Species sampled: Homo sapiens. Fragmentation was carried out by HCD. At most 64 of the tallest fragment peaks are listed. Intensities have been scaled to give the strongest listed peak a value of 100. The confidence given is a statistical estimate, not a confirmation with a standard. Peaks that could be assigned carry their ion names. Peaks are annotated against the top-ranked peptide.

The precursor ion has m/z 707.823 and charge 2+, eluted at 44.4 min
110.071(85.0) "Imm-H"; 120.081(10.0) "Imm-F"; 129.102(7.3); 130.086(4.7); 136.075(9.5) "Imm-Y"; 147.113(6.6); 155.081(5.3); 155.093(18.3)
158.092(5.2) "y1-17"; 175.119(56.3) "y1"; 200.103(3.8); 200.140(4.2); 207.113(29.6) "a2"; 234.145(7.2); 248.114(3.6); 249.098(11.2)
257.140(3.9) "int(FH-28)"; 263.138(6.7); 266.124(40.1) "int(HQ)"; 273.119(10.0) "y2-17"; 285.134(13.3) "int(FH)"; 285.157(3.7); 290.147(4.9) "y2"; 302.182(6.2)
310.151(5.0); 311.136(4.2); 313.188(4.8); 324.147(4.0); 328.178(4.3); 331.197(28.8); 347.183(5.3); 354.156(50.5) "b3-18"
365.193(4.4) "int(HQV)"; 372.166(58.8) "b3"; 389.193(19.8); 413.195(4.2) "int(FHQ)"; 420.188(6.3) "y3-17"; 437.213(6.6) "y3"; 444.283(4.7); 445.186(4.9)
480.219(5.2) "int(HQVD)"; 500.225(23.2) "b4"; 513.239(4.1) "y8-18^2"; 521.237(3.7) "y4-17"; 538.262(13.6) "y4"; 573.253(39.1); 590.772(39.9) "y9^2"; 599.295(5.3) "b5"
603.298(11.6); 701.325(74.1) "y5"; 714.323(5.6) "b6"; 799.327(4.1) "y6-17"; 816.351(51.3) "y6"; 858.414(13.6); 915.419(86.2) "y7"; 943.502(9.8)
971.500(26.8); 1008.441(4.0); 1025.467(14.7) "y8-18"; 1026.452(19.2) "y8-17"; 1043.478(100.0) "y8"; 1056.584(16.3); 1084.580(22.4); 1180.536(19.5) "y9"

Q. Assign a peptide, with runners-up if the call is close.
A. SFHQVDYTFDR (almost certain)